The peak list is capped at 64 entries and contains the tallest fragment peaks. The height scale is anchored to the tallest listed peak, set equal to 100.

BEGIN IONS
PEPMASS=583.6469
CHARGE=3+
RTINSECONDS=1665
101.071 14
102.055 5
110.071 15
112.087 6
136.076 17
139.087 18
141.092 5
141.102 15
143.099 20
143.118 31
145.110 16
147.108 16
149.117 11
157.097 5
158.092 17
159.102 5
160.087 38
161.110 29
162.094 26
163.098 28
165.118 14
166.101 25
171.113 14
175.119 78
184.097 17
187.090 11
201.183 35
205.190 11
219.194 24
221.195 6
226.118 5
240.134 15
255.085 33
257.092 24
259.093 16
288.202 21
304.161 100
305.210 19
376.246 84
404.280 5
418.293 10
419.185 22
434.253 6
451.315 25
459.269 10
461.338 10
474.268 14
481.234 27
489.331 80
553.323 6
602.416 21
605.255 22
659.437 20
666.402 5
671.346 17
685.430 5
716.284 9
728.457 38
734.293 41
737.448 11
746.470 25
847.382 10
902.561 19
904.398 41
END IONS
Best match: (itraq8)-AILGSVGIEADDER
Assignment confidence: near certain, 99%
Alternatives: -
Formula: C67[13C]7H125N20[15N]O27 | Theoretical neutral mass: 1747.9259 Da | Intensity explained: 53% | Bonds covered: 12 of 13 | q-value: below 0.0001 | Protein match: Large ribosomal subunit protein P2 (A0A3Q1GGV1) | Position in protein: 25-38 | Precursor neutral mass: 1747.919 Da | Order not shown by the fragments: A10-D11
Annotated peaks:
102.055	imm(E)
112.087	imm(R-NH3)
143.118	internal-LG-CO
157.097	internal-VG
158.092	y1-NH3
171.113	internal-LG
175.119	y1
259.093	y4-NH3++
304.161	y2
305.210	tag ion
376.246	b1
419.185	y3
461.338	a2
489.331	b2
602.416	b3
605.255	y5
659.437	b4
716.284	y6-H2O
728.457	b5-H2O
734.293	y6
746.470	b5
847.382	y7
902.561	b7
904.398	y8

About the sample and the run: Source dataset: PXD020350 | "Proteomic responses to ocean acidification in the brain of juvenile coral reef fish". The material is from Acanthochromis polyacanthus. Conditions of this sample: material: whole brain; time: juvenile, 5 weeks old; extract: protein, tryptic peptides, SCX fractionated; mixed channels: control and elevated CO2 (short-term, long-term, inter-generational) for sensitive and tolerant parental phenotypes. Peptides were generated by digestion with trypsin. The mass spectrometer was Q Exactive HF.